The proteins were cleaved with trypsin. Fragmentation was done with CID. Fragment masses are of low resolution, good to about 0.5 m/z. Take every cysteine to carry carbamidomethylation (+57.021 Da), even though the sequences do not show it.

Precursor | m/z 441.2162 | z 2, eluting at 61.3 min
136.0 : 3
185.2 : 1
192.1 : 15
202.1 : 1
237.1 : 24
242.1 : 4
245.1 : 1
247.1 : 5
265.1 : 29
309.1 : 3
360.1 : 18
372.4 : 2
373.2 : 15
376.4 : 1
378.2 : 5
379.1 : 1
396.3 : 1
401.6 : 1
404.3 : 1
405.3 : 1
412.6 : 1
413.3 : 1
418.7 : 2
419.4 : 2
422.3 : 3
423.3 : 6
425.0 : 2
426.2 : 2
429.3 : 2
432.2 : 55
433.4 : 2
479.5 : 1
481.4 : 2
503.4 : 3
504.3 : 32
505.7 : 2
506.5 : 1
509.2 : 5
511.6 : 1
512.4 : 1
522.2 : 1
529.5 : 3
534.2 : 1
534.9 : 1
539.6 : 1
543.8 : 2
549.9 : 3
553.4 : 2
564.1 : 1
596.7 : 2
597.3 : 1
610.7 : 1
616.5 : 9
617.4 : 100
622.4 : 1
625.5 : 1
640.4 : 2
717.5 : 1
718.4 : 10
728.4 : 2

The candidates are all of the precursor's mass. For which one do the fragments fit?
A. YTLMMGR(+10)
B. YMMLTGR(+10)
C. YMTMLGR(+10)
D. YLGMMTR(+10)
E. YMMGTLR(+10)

A (YTLMMGR(+10)). Match counts for b and y ions: 12 for A, 7 for B, 6 for C, 4 for D and 4 for E.

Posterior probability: 99%
Ion assignments: y_2 = 242.1, y_3 = 373.2, y_4 = 504.3, y_5 = 617.4, y_5 2+ = 309.1, y_6 = 718.4, b_2 = 265.1, b_3 = 378.2, b_4 = 509.2, b_5 = 640.4, b_2-H2O = 247.1, b_3-H2O = 360.1, a_2 = 237.1, precursor-H2O 2+ = 432.2, b_3 isotope = 379.1